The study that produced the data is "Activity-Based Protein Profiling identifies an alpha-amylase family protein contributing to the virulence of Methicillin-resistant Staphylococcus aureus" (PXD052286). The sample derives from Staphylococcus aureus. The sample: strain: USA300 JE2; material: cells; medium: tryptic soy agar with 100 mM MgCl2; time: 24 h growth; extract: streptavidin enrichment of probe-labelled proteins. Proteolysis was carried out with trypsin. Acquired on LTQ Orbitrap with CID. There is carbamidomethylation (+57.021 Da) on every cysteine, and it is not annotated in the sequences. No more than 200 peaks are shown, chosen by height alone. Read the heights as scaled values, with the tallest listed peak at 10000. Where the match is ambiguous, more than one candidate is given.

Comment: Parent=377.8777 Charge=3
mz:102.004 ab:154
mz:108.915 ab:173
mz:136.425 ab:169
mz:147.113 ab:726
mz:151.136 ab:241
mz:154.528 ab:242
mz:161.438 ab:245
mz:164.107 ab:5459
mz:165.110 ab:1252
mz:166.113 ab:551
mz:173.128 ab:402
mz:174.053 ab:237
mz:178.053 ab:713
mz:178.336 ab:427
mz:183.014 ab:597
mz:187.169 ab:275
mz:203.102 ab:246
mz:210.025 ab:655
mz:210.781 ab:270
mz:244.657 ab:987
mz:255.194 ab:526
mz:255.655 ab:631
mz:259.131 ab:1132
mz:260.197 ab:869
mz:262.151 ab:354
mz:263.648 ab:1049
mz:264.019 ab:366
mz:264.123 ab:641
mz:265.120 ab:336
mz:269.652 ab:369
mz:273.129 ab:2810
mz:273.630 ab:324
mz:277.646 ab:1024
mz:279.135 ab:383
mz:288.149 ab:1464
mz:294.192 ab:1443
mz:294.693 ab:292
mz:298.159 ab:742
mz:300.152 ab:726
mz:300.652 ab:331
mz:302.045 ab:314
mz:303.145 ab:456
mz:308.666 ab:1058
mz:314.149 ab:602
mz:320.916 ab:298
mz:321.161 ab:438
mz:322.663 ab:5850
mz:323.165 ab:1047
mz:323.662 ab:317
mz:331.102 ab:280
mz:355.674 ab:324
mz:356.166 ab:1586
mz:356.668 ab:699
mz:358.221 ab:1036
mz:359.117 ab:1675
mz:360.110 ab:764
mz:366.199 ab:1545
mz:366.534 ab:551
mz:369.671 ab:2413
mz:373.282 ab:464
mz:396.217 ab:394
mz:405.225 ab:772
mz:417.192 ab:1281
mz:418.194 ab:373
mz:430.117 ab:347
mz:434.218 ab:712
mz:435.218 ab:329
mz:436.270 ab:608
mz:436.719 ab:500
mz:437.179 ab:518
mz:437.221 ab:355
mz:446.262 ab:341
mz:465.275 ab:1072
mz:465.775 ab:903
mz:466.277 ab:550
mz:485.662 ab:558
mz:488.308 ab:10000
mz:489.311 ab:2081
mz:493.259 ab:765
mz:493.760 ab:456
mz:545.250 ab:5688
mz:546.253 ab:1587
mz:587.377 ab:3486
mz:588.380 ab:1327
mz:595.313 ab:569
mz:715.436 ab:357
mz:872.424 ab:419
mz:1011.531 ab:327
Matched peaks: 147.113 = y1+ +K | 260.197 = y2+ +I | 373.282 = y3+ +L | 488.308 = y4+ +D | 244.657 = y4++ | 587.377 = y5+ +V | 294.192 = y5++ | 715.436 = y6+ +Q | 358.221 = y6++ | 288.149 = b2+ +RM | 417.192 = b3+ +E | 545.250 = b4+ +Q | 273.129 = b4++ | 322.663 = b5++ +V | 872.424 = b7+ +DL | 436.719 = b7++ | 493.259 = b8++ +I | 264.123 = b4-H2O++ | 314.149 = b5-NH3++ | 273.630 = b4++ 13C | 294.693 = y5++ 13C | 323.165 = b5++ 13C | 418.194 = b3+ 13C | 437.221 = b7++ 13C | 489.311 = y4+ 13C | 493.760 = b8++ 13C | 546.253 = b4+ 13C | 588.380 = y5+ 13C
Possible peptides: {"RMEQVDLIK": "almost certain"}
Modified residues: none
Formula: C48H86N14O15S
Theoretical neutral mass: 1130.6118 Da
Mass error: -0.4 ppm
Share of listed intensity explained: 54%
Cleavages seen: 7 of 8
Precursor neutral mass: 1130.611 Da